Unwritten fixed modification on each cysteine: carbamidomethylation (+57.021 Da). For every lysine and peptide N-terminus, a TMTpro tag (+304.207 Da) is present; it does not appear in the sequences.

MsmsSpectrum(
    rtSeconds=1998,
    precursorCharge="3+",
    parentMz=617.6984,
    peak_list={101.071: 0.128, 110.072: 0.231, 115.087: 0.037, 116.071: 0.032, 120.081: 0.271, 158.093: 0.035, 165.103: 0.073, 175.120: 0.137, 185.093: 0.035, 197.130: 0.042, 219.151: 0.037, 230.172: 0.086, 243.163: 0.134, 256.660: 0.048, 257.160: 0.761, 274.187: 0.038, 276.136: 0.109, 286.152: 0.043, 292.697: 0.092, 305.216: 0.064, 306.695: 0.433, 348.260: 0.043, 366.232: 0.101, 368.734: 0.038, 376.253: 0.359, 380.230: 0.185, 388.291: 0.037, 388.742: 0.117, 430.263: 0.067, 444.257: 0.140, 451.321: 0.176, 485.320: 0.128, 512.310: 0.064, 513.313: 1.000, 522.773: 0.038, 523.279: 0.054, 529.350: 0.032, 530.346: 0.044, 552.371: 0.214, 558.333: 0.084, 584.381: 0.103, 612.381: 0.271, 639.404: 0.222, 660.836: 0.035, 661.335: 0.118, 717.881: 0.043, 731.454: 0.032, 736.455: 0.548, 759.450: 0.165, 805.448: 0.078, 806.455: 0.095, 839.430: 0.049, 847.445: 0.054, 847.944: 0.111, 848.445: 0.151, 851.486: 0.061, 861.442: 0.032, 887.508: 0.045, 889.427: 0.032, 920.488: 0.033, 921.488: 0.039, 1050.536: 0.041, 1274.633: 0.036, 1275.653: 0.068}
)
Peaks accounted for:
  101.071 imm Q
  110.072 imm H
  120.081 imm F
  185.093 internal PS
  257.160 b2++
  276.136 internal FQ
  305.216 tag ion
  306.695 b3++
  348.260 a1+
  368.734 y4++
  376.253 b1+
  380.230 b4++
  444.257 b5++
  451.321 y1+
  485.320 a2+
  513.313 b2+
  552.371 y2+
  584.381 a3+
  612.381 b3+
  639.404 y3+
  731.454 a4+
  736.455 y4+
  759.450 b4+
  851.486 y5+
  887.508 b5+
Top candidate: AHVFQIDPSTK
Est. probability: 0.90
Alternative assignments: nothing close
Chemical formula: C72[13C]14H137N17[15N]4O23
Calculated mass: 1850.0547 Da
Mass error: +10.1 ppm
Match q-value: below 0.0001
Protein match: Homer protein homolog 2 (Homer2, Q9QWW1)

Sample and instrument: Taxonomy: Mus musculus. The protease used was trypsin. The measurements were made on Orbitrap Fusion Lumos.